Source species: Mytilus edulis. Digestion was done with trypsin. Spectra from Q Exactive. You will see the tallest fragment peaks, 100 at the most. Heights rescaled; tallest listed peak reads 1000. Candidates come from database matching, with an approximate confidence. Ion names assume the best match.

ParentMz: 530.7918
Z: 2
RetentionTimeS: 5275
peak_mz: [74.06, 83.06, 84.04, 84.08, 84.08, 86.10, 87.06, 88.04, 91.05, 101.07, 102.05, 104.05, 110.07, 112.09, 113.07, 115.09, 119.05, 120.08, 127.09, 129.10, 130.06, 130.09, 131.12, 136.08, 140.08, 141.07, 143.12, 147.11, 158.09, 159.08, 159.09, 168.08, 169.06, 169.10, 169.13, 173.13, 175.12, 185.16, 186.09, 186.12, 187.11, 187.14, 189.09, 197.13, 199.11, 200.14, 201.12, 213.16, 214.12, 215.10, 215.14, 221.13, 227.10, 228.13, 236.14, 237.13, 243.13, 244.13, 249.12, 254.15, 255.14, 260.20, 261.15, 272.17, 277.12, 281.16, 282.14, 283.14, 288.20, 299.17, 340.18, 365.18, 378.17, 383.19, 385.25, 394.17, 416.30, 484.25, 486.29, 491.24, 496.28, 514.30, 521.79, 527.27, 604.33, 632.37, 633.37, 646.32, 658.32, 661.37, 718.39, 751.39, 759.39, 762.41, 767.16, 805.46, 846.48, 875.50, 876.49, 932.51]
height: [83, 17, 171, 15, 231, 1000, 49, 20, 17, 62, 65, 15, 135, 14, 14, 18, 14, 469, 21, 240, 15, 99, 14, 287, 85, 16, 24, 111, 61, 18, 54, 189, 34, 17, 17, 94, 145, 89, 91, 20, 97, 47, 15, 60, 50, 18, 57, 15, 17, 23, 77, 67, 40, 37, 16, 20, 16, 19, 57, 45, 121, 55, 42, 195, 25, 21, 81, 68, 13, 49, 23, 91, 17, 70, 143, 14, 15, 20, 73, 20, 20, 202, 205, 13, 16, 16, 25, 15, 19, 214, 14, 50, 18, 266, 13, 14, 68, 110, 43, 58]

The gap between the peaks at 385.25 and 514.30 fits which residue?
Spacing 129.05 -> glutamate (E), residue mass 129.04.

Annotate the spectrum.
imm. T: 74.06
imm. E-H2O: 84.04
imm. L/I: 86.10
a1: 101.07
imm. E: 102.05
imm. R-NH3: 112.09
imm. F: 120.08
a2: 158.09
b2-H2O: 168.08
b2-NH3: 169.06
y1: 175.12
b2: 186.09
internal-LT-CO: 187.14
internal-LT-H2O: 197.13
internal-LT: 215.14
internal-TF-CO: 221.13
internal-EI: 243.13
internal-TF: 249.12
y2-NH3: 255.14
y2: 272.17
internal-FE: 277.12
b3-H2O: 281.16
b3-NH3: 282.14
b3: 299.17
internal-EIP: 340.18
internal-TFE: 378.17
b4-NH3: 383.19
y3: 385.25
y4-H2O: 496.28
y4: 514.30
prec-H2O++: 521.79
b6-H2O: 658.32
y5: 661.37
y6: 762.41
y7: 875.50
y8: 932.51

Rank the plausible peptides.
QGLTFEIPR (confidence 99%)

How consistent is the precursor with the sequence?
A theoretical m/z of 530.7929 puts the error at -2.1 ppm.

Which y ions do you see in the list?
y1, y2, y3, y4, y5, y6, y7 and y8.

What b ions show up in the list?
b2 and b3.